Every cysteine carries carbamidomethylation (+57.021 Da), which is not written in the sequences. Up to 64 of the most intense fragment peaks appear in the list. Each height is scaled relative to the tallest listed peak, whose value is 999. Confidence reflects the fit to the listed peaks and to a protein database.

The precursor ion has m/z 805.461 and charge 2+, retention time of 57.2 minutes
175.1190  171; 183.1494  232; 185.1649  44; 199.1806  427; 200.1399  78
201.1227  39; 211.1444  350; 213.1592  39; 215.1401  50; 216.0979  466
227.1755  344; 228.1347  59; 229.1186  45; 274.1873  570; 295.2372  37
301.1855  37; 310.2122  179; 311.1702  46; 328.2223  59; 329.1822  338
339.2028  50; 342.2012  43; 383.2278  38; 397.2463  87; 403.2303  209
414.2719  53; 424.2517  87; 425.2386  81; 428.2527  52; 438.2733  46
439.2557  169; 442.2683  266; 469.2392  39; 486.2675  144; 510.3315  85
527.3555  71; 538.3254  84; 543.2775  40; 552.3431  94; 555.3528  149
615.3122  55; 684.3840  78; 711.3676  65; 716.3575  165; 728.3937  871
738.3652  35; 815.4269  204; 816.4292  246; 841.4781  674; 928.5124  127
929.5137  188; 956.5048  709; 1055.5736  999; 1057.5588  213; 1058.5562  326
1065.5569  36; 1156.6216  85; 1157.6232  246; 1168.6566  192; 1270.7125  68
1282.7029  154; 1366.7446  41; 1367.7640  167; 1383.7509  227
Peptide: LITNIVDIPLDEVR
Reliability: 0.99
Modified residues: none
Monoisotopic mass: 1608.9087 Da
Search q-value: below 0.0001
Neutral mass: 1608.907 Da
Peak identities: 175.1190 [y1+]; 183.1494 [internal-IP-CO]; 185.1649 [internal-IV-CO]; 199.1806 [a2+]; 200.1399 [internal-NI-CO]; 201.1227 [internal-DI-CO]; 211.1444 [internal-IP]; 213.1592 [internal-IV]; 215.1401 [internal-IT]; 216.0979 [internal-TN]; 227.1755 [b2+]; 228.1347 [internal-NI]; 229.1186 [internal-DI]; 274.1873 [y2+]; 310.2122 [b3-H2O+]; 311.1702 [internal-ITN-H2O]; 328.2223 [b3+]; 329.1822 [internal-ITN]; 403.2303 [y3+]; 414.2719 [a4+]; 424.2517 [b4-H2O+]; 425.2386 [b4-NH3+]; 428.2527 [internal-TNIV]; 439.2557 [internal-DIPL]; 442.2683 [b4+]; 527.3555 [a5+]; 538.3254 [b5-NH3+]; 555.3528 [b5+]; 711.3676 [y6-NH3+]; 728.3937 [y6+]; 841.4781 [y7+]; 956.5048 [y8+]; 1055.5736 [y9+]; 1168.6566 [y10+]; 1282.7029 [y11+]; 1383.7509 [y12+]

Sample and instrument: organism=Frankia alni ACN14a. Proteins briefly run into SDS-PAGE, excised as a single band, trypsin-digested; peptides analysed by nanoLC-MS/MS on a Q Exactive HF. The proteins had been digested by trypsin.